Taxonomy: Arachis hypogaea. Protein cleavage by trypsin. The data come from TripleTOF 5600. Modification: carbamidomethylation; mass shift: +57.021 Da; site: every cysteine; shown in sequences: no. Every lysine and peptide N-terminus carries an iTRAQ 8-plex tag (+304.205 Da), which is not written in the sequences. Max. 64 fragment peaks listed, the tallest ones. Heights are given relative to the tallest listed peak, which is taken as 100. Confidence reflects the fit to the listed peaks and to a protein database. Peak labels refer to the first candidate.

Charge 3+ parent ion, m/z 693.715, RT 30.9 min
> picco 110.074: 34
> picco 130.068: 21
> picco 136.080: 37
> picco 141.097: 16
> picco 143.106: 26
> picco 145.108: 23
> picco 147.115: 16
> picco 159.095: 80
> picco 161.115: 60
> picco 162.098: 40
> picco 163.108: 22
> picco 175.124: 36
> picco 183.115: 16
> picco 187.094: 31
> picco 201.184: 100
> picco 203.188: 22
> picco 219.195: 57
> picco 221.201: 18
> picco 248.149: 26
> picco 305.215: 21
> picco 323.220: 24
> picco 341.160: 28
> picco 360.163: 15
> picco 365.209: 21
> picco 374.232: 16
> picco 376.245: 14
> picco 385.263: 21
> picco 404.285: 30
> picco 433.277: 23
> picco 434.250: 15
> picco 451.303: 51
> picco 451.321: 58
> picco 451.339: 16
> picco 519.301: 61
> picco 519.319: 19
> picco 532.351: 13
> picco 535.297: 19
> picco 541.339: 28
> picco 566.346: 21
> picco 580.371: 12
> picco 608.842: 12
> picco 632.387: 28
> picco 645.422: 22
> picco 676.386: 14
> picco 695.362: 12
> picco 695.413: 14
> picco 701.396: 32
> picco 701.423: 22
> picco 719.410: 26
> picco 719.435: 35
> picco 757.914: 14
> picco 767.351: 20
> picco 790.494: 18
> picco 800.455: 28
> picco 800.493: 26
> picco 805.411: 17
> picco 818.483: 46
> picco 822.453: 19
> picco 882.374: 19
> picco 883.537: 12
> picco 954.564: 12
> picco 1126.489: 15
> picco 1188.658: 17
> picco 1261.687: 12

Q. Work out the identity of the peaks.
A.
519.30: b2
451.32: y1
818.48: b5
719.44: b4
404.29: b1
632.39: b3
341.16: internal-PGW
800.49: b5-H2O
701.42: b4-H2O
566.35: y2
305.22: whole tag
822.45: y4
790.49: a5
676.39: y3-H2O
954.56: b7-H2O
1261.69: y8

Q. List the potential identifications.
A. VDLSVPGWVQQDK
Certainty: 0.99
Close rivals: nothing close

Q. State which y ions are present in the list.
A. y1, y2, y4 and y8.

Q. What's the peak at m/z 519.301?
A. The identity of the m/z 519.301 peak is b2: the first 2 residues (VD), charge 1+.